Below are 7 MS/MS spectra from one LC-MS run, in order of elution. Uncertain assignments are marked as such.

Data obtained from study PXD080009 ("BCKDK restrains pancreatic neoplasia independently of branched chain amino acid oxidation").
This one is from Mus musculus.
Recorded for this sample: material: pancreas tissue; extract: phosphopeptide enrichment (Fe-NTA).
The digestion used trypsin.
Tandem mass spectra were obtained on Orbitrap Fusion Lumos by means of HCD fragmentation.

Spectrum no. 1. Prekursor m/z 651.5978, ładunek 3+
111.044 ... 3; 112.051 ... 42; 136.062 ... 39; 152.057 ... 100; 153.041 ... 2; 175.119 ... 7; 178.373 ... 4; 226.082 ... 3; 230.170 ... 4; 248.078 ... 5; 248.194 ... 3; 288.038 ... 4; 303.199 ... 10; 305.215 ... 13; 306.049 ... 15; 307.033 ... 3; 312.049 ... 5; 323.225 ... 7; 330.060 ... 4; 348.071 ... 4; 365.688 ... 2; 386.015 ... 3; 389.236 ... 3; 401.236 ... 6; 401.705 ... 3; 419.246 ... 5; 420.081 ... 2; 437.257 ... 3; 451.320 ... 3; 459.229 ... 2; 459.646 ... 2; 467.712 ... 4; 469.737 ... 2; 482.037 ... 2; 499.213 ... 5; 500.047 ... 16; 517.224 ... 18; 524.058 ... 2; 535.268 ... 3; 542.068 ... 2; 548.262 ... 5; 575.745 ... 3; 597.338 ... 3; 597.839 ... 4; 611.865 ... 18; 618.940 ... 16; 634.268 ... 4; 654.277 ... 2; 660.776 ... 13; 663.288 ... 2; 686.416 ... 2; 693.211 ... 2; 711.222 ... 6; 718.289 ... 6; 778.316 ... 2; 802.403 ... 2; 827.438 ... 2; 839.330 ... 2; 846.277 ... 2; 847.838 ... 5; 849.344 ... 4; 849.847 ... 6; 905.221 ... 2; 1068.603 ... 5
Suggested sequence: (+304.21)-DDAS(+79.97)MDRDDNQMR
Chance of being right: 90%
Close rivals: none found
Peak assignments:
m/z 175.119: y1
m/z 548.262: y4
m/z 663.288: y5
m/z 778.316: y6
m/z 467.712: y7^2
m/z 535.268: b2
m/z 660.776: y11-H3PO4^2
m/z 718.289: y12-H3PO4^2
m/z 654.277: b9-H3PO4^2
m/z 618.940: p-H3PO4^3
m/z 305.215: tag ion

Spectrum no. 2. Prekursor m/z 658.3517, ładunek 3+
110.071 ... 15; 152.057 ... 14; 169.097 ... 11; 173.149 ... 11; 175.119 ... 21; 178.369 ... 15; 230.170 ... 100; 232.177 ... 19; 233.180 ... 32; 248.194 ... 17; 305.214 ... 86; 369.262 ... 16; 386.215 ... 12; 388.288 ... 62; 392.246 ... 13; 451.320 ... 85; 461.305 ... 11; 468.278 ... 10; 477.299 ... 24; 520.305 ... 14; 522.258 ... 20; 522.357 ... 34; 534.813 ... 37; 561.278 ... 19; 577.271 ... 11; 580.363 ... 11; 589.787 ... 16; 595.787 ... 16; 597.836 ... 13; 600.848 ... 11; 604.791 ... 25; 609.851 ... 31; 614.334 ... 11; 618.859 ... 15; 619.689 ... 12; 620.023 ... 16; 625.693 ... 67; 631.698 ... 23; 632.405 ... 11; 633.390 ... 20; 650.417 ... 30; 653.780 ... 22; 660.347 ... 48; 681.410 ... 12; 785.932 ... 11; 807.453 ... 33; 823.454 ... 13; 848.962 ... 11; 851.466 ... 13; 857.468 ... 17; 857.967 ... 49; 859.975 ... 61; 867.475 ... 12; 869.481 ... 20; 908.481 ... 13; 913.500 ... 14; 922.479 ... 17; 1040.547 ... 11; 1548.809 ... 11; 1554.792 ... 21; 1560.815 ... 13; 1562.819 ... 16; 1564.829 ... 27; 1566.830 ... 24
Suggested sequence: (+304.21)-K(+304.21)TDDGS(+79.97)TEK(+304.21)
Chance of being right: 99%
Close rivals: none found
Peak assignments:
m/z 451.320: y1
m/z 580.363: y2
m/z 681.410: y3
m/z 369.262: b1^2
m/z 477.299: b3^2
m/z 534.813: b4^2
m/z 807.453: y5-H3PO4
m/z 922.479: y6-H3PO4
m/z 597.836: b6-H3PO4^2
m/z 625.693: p-H3PO4^3
m/z 305.214: tag ion

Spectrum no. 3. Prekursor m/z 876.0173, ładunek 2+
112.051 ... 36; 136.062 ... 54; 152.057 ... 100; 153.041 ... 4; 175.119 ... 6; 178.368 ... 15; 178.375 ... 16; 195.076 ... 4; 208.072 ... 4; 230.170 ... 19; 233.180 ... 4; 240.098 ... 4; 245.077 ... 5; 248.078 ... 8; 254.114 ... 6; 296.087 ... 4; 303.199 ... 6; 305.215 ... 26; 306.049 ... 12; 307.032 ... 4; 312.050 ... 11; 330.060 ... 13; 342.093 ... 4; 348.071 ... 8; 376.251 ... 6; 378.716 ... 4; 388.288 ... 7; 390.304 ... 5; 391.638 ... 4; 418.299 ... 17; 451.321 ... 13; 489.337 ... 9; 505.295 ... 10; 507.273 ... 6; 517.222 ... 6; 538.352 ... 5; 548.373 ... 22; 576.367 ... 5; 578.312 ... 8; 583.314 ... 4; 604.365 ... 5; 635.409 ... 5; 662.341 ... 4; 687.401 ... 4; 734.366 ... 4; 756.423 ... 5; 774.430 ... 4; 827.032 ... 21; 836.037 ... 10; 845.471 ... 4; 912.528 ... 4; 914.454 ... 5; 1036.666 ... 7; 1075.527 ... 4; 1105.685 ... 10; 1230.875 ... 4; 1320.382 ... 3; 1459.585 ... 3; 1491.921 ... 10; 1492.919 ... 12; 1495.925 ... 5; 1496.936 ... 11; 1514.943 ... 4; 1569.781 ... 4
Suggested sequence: (+304.21)-AEVK(+304.21)S(+79.97)PK(+304.21)
Chance of being right: 99%
Close rivals: none found
Peak assignments:
m/z 451.321: y1
m/z 548.373: y2
m/z 376.251: b1
m/z 505.295: b2
m/z 604.365: b3
m/z 1036.666: b4
m/z 1105.685: b5-H3PO4
m/z 576.367: a3
m/z 827.032: p-H3PO4^2
m/z 305.215: tag ion

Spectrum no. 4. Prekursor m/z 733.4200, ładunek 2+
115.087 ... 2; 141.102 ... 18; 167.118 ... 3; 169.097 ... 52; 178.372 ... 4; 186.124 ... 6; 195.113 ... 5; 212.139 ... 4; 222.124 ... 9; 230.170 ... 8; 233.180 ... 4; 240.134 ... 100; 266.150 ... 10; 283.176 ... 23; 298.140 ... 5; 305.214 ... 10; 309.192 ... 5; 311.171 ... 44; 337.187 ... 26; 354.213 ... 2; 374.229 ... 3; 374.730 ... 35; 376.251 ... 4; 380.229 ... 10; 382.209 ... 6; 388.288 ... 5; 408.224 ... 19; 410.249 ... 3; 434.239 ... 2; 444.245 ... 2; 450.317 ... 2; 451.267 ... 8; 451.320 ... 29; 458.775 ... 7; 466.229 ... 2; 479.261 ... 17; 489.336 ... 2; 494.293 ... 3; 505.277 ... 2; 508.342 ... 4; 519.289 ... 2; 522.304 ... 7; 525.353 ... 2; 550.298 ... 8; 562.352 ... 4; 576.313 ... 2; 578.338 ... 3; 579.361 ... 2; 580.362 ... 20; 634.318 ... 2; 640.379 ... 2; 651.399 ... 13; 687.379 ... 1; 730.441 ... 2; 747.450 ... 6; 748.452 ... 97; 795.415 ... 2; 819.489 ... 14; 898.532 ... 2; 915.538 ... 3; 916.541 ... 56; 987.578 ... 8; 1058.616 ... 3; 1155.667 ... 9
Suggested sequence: (+304.21)-LNVTSPDLFR
Chance of being right: 45%
Close rivals: none found
Peak assignments:
m/z 550.298: y4
m/z 819.489: b5
m/z 916.541: b6
m/z 898.532: b6-H2O
m/z 305.214: tag ion

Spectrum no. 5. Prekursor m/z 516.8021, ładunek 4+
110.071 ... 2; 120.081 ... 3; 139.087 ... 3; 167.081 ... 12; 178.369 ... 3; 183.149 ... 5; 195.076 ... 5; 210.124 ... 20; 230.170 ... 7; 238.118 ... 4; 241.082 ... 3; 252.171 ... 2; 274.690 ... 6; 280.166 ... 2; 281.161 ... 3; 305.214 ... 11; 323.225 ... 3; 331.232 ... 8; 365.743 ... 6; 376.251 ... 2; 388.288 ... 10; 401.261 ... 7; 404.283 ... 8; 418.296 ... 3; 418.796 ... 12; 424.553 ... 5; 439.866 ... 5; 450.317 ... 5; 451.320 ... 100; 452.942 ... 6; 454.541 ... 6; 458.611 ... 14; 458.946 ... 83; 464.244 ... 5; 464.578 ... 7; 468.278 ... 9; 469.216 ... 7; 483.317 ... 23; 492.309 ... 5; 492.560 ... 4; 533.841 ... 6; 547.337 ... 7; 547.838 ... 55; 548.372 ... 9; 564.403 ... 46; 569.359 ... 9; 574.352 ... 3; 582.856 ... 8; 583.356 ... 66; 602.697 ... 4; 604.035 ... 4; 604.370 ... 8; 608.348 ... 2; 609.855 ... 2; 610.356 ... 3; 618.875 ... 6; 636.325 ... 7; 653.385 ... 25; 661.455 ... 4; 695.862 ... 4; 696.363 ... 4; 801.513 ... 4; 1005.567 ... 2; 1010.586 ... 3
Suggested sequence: (+304.21)-VK(+304.21)EEAAS(+79.97)PLK(+304.21)
Chance of being right: 99%
Close rivals: none found
Peak assignments:
m/z 451.320: y1
m/z 564.403: y2
m/z 661.455: y3
m/z 331.232: y3^2
m/z 404.283: b1
m/z 418.796: b2^2
m/z 483.317: b3^2
m/z 547.838: b4^2
m/z 583.356: b5^2
m/z 618.875: b6^2
m/z 365.743: y4-H3PO4^2
m/z 801.513: y5-H3PO4
m/z 401.261: y5-H3PO4^2
m/z 574.352: b5-H2O^2
m/z 653.385: b7-H3PO4^2
m/z 492.309: p-H3PO4^4
m/z 305.214: tag ion
m/z 492.560: p-H3PO4^4 M+1

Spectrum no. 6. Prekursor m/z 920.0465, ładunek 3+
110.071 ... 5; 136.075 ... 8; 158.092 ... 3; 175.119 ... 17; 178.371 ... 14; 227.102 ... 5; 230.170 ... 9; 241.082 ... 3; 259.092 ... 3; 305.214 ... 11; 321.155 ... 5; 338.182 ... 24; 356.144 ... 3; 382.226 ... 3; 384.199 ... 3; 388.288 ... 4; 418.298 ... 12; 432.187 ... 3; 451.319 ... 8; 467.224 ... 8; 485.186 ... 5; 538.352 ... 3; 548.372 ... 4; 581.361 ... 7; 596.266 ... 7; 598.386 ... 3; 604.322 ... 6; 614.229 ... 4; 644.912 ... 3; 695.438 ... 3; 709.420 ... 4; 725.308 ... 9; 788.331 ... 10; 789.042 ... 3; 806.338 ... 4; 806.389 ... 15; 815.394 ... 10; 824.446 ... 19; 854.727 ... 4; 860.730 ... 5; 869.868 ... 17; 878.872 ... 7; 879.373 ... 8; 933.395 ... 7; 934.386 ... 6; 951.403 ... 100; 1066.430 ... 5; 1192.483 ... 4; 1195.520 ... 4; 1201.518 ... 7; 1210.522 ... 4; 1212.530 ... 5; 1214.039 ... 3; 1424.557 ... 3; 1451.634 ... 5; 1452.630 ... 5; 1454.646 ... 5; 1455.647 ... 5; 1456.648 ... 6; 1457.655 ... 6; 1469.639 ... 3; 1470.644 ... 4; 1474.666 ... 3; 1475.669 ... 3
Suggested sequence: (+304.21)-LYQDTRGS(+79.97)YGS(+79.97)DPEEEEYR
Chance of being right: 55%
Close rivals: (+304.21)-LYQDT(+79.97)RGSYGS(+79.97)DPEEEEYR, 25%; (+304.21)-LYQDTRGS(+79.97)Y(+79.97)GSDPEEEEYR, 10%
Peak assignments (best match):
m/z 175.119: y1
m/z 338.182: y2
m/z 467.224: y3
m/z 596.266: y4
m/z 725.308: y5
m/z 951.403: y7
m/z 1066.430: y8
m/z 418.298: b1
m/z 581.361: b2
m/z 709.420: b3
m/z 824.446: b4
m/z 158.092: y1-NH3
m/z 321.155: y2-NH3
m/z 933.395: y7-H2O
m/z 1192.483: y10-H3PO4
m/z 604.322: b8-H3PO4^2
m/z 227.102: int(PE)
m/z 241.082: int(EE-H2O)
m/z 259.092: int(EE)
m/z 356.144: int(PEE)
m/z 485.186: int(PEEE)
m/z 614.229: int(PEEEE)
m/z 136.075: Imm-Y
m/z 305.214: tag ion

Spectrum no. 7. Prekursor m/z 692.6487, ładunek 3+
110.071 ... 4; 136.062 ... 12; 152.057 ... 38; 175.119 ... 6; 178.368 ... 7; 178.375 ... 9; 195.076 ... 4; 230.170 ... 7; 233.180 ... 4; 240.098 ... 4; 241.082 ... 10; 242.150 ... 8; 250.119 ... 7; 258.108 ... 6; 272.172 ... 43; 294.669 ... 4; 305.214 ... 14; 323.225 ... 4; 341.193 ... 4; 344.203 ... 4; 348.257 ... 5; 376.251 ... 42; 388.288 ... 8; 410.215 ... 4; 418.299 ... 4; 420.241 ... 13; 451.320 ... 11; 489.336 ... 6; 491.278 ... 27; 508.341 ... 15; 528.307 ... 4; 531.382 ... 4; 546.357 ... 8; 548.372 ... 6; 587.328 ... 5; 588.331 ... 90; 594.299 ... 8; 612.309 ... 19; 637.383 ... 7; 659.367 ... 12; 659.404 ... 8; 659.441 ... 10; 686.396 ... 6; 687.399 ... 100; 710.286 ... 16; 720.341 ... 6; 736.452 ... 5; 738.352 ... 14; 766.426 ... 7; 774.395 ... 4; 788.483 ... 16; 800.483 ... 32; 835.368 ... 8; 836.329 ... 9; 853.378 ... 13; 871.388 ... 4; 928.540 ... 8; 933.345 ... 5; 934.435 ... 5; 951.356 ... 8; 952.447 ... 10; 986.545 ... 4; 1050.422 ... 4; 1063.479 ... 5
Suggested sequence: (+304.21)-APDVLQVDGS(+79.97)PSSS(+79.97)PR
Chance of being right: 90%
Close rivals: none found
Peak assignments:
m/z 175.119: y1
m/z 272.172: y2
m/z 710.286: y6
m/z 376.251: b1
m/z 588.331: b3
m/z 687.399: b4
m/z 800.483: b5
m/z 928.540: b6
m/z 341.193: y3-H3PO4
m/z 612.309: y6-H3PO4
m/z 836.329: y8-H3PO4
m/z 951.356: y9-H3PO4
m/z 1050.422: y10-H3PO4
m/z 348.257: a1
m/z 659.404: a4
m/z 242.150: int(LQ)
m/z 305.214: tag ion